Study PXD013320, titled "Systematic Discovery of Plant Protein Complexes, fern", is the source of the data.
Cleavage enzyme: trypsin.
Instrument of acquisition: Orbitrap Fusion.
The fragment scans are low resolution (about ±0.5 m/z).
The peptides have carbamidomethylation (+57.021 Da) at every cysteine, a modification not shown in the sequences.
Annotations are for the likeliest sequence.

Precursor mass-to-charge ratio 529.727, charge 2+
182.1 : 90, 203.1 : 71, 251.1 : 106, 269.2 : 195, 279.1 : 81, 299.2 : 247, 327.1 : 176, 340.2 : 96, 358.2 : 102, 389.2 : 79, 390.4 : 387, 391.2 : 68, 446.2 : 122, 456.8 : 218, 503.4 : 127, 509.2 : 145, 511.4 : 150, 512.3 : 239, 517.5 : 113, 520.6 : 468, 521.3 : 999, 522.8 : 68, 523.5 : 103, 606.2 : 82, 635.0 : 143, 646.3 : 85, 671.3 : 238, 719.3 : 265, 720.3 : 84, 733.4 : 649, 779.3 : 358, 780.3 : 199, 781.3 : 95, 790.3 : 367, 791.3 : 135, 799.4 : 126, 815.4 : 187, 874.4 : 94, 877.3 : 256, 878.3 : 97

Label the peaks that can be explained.
182.1 [y1]; 251.1 [y2-H2O]; 269.2 [y2]; 340.2 [y3]; 446.2 [b4]; 520.6 [precursor-H2O^2]; 606.2 [b5]; 719.3 [b6]; 720.3 [b6 13C]; 790.3 [b7]; 791.3 [b7 13C]; 815.4 [y7]; 877.3 [b8]; 878.3 [b8 13C]

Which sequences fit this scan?
DKDSCIASY
Probability correct: 99%

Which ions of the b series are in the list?
b4, b5, b6, b7 and b8.

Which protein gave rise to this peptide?
GDSL esterase/lipase (KP509_35G066200, A0A8T2QHL0), residues 322 to 330; the same sequence is also encoded elsewhere (other genes: 3).

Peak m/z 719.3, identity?
The peak at m/z 719.3 is b6: the first 6 residues (DKDSCI), charge 1+.